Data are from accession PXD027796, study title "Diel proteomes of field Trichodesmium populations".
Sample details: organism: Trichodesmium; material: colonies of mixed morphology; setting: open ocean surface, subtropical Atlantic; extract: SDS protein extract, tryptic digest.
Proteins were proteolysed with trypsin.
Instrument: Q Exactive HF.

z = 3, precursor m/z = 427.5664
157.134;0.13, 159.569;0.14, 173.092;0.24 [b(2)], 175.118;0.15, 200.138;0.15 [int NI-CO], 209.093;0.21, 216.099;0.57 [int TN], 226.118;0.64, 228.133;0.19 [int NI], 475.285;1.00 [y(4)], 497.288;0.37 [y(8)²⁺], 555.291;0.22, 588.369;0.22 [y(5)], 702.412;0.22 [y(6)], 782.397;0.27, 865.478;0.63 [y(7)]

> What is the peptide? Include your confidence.
TADKYNITNLK (high, 99%)

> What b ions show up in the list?
b2.

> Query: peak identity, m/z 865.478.
Ion y(7) is the peak at m/z 865.478: the last 7 residues (YNITNLK), charge 1+.

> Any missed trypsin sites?
The chain stayed uncut after K4, which makes 1.

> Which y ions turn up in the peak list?
y4, y5, y6, y7 and y8.